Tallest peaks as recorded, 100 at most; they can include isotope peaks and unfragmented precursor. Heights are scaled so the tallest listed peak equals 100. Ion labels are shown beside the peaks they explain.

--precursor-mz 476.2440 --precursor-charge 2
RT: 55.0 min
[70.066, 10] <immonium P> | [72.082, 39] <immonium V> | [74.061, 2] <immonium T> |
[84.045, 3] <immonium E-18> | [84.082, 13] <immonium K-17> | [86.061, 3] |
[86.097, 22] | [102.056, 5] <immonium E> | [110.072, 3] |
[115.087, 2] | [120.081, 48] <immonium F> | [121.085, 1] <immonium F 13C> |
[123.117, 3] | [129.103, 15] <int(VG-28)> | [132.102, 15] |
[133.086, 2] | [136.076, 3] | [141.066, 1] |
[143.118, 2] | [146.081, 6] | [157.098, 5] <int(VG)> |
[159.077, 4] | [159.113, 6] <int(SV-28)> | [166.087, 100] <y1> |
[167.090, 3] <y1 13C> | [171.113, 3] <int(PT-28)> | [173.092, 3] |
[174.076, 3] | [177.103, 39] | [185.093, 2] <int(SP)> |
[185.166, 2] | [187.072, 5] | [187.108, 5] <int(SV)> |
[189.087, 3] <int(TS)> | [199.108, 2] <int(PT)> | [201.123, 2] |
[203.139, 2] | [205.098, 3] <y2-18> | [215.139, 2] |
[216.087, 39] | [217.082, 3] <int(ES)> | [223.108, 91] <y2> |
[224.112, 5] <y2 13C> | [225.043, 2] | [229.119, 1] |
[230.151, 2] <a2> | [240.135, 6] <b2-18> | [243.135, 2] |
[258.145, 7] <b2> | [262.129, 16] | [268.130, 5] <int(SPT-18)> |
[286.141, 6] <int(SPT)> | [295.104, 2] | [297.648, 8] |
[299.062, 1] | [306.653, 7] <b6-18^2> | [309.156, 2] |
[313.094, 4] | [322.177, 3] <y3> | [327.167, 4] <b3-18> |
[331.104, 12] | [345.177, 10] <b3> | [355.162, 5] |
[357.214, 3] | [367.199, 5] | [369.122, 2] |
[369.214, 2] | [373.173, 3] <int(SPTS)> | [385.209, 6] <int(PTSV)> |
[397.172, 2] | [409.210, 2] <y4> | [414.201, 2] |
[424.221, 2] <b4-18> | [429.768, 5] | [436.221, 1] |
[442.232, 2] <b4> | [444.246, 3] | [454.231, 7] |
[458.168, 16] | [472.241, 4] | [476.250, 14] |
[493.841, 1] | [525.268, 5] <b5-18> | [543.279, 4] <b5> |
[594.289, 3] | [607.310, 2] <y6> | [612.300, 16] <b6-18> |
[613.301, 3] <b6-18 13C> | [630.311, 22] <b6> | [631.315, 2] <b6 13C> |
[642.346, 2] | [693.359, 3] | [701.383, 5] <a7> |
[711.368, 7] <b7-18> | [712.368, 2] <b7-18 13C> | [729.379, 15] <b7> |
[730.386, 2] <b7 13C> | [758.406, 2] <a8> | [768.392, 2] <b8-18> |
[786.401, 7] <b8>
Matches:
1. KESPTSVGF (confident, 99%)
PTMs: none
Formula: C42H66N10O15
Theoretical neutral mass: 950.4709 Da
Mass error: +2.7 ppm
From protein: Chromobox protein homolog 2 (CBX2, Q14781)
Observed mass: 950.473 Da
Residues the ladder does not order: K1-E2

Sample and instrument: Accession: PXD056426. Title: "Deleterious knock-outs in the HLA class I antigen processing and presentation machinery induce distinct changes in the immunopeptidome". The sample was prepared from Homo sapiens. The workflow contained no protease digestion step. MS instrument: Q Exactive HF | fragmentation: HCD.